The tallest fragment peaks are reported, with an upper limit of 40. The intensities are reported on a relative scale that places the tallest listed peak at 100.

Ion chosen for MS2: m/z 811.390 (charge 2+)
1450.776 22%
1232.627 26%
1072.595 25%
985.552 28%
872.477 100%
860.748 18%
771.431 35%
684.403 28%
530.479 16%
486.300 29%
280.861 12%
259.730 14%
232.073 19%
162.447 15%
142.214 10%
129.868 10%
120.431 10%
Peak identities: 872.48: y8 | 771.43: y7 | 486.30: y4 | 985.55: y9 | 684.40: y6 | 1232.63: y11 | 1072.60: y10 | 232.07: b2
Peptide candidates:
1. AC[Carbamidomethyl]GTC[Carbamidomethyl]SLTSPTPLTR, 99%
Modifications: carbamidomethylation on C2 and carbamidomethylation on C5
Theoretical neutral mass: 1620.7600 Da
Intensity explained: 70%
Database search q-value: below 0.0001
From protein: Peroxidase skpo-1 (skpo-1, Q20616)
Protein positions: 52-66
Precursor neutral mass: 1620.765 Da
Order taken from the database: A1-C2, G3-T4, P10-T11, P12-R15

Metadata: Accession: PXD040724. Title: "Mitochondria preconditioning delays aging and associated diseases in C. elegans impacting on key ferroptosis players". The analysed material came from Caenorhabditis elegans. Conditions of this sample: material: whole worms; extract: tryptic digest of worm lysate. Protein digestion was performed with trypsin. The experiment used Q Exactive as its mass spectrometer.